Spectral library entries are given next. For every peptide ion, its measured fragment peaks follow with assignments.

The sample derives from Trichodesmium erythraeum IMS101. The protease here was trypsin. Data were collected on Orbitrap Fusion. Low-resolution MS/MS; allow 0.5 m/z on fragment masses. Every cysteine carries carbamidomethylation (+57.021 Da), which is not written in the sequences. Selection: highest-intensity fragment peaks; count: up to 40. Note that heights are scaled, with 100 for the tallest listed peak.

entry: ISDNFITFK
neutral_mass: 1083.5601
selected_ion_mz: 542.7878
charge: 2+
mz_values: [129.2, 130.2, 136.1, 147.1, 173.1, 175.1, 185.0, 201.1, 230.1, 234.1, 249.2, 294.2, 317.1, 377.1, 395.2, 396.2, 436.2, 445.2, 446.2, 447.1, 464.1, 502.2, 508.3, 516.3, 532.2, 558.8, 591.2, 655.3, 726.4, 727.4, 769.4, 770.4, 827.4, 884.4, 885.4, 971.4, 972.4, 1021.5, 1058.5, 1059.6]
intensity_values: [14, 28, 53, 39, 42, 18, 16, 24, 29, 14, 34, 29, 24, 29, 99, 33, 19, 12, 15, 13, 43, 13, 27, 12, 22, 16, 17, 21, 59, 22, 34, 17, 27, 33, 28, 100, 58, 13, 12, 13]
ion: [null, null, null, "y1", "a2", null, null, "b2", null, null, null, "y2", null, "y3-H2O", "y3", "y3 13C", null, null, null, null, null, null, "y4", null, null, null, null, "y5", null, null, "y6", "y6 13C", null, "y7", null, "y8", "y8 13C", null, null, null]
Posterior probability: 99%